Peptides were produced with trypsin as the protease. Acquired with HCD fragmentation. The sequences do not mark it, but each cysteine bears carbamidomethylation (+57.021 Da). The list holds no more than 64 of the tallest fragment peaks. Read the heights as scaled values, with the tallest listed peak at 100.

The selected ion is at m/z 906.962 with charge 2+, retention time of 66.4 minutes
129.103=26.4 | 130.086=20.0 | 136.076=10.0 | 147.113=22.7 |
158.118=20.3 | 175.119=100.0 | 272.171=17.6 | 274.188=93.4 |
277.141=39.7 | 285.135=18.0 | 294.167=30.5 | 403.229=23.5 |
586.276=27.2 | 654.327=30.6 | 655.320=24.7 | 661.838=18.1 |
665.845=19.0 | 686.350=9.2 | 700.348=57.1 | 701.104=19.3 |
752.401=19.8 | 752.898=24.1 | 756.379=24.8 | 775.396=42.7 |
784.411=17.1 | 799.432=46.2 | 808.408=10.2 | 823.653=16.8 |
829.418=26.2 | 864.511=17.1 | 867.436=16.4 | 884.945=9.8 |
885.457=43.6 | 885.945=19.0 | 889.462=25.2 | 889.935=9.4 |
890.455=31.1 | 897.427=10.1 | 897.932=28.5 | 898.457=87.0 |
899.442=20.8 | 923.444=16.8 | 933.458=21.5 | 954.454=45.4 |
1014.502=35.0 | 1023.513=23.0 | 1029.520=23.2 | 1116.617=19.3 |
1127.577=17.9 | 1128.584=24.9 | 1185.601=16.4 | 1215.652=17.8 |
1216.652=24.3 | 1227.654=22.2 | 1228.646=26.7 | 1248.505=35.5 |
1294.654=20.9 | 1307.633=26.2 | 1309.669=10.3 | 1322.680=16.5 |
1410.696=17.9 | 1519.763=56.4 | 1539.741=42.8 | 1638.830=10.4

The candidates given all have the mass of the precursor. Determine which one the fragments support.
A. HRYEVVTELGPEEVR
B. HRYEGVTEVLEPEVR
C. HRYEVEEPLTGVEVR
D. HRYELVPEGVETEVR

Choice A (HRYEVVTELGPEEVR).

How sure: 0.99
Identified fragments: immonium Y (136.076), y1 (175.119), y2 (274.188), b2-17 (277.141), b2 (294.167), y3 (403.229), b4 (586.276), y6 (686.350), b6 (784.411), y7 (799.432), y14-18(2+) (829.418), b7-18 (867.436), b7 (885.457), precursor-17(2+) (898.457), b8 (1014.502), y9 (1029.520), b9 (1127.577), y10 (1128.584), y11 (1227.654), b12 (1410.696), y13 (1519.763), b13 (1539.741), b14 (1638.830)